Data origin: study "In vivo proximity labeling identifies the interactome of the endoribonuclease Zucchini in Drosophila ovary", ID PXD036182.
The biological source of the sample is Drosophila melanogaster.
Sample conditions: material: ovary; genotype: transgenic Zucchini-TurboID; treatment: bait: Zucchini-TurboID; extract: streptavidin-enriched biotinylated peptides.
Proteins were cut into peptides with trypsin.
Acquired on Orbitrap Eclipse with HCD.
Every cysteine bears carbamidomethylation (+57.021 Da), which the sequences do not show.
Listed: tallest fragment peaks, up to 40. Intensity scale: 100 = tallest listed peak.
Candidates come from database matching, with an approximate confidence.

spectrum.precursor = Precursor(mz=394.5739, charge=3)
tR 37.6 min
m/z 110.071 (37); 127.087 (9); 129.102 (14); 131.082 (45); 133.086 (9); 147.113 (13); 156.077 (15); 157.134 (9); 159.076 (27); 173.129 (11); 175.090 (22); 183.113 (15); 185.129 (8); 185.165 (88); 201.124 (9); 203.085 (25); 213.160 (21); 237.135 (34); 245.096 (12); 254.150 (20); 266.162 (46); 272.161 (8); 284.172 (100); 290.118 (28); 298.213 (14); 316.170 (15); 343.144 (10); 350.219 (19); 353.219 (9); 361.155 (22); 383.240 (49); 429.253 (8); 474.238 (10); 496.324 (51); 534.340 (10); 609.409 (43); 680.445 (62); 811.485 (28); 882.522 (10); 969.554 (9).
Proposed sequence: VLSAMAIIVHK
Estimated probability: 99%
Mods: none
Elemental formula: C54H96N14O13S
Calculated monoisotopic mass: 1180.7002 Da
Intensity explained: 92%
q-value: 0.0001
Protein: Exportin-1 (emb, Q9TVM2)
Species: Drosophila melanogaster
Precursor neutral mass: 1180.700 Da
Matched peaks: 110.07 [Imm-H] | 129.10 [y1-H2O] | 131.08 [SA-CO internal] | 147.11 [y1] | 157.13 [AI-CO internal] | 159.08 [SA internal] | 173.13 [LS-CO internal] | 175.09 [AM-CO internal] | 183.11 [LS-H2O internal] | 185.13 [AI internal] | 185.17 [a2] | 201.12 [LS internal] | 203.09 [AM internal] | 213.16 [b2] | 237.14 [VH internal] | 254.15 [LSA-H2O internal] | 266.16 [y2-H2O] | 272.16 [LSA internal] | 284.17 [y2] | 290.12 [SAM internal] | 298.21 [AII internal] | 316.17 [MAI internal] | 350.22 [IVH internal] | 353.22 [b4-H2O] | 361.16 [SAMA internal] | 383.24 [y3] | 429.25 [MAII internal] | 496.32 [y4] | 609.41 [y5] | 680.45 [y6] | 811.49 [y7] | 882.52 [y8] | 969.55 [y9]